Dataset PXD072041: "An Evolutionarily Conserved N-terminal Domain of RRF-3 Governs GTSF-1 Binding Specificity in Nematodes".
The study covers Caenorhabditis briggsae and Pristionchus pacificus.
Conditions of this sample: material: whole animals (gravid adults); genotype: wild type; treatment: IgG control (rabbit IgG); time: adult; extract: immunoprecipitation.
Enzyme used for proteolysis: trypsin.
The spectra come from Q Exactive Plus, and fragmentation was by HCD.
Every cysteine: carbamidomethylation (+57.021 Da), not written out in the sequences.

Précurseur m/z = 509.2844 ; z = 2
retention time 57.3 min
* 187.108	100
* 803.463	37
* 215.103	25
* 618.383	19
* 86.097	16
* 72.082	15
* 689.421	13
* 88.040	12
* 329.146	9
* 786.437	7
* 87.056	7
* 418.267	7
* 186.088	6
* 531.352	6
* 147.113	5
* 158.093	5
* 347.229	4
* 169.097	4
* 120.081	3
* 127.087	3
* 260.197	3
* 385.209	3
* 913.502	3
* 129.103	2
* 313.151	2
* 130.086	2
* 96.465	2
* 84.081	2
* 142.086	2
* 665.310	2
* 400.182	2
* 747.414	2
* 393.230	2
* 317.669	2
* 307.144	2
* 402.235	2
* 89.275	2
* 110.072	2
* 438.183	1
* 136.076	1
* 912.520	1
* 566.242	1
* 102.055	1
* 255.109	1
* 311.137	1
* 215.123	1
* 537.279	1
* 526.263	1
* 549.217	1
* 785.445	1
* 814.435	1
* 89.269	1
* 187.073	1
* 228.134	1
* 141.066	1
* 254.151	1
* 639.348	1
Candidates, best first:
1) DVNASIASIK	confident, 99%
Modifications: none
Formula: C43H76N12O16
Calculated mass: 1016.5502 Da
Mass error: +3.9 ppm
Share of listed intensity explained: 85%
Bonds covered: 8 of 9
From protein: Splicing factor 3B subunit 4 (WBGene00112300, A0A2A6D3X6)
Position in protein: 357-366
Neutral mass: 1016.554 Da
Peaks accounted for:
72.08 imm V
84.08 imm K-17
86.10 imm L/I
87.06 imm N
88.04 a1
129.10 y1-18
130.09 y1-17
147.11 y1
158.09 internal NA-28
186.09 internal NA
187.11 a2
215.10 b2
260.20 y2
311.14 b3-18
329.15 b3
347.23 y3
393.23 y8-18^2+
400.18 b4
402.24 y8^2+
418.27 y4
531.35 y5
618.38 y6
689.42 y7
785.45 y8-18
786.44 y8-17
803.46 y8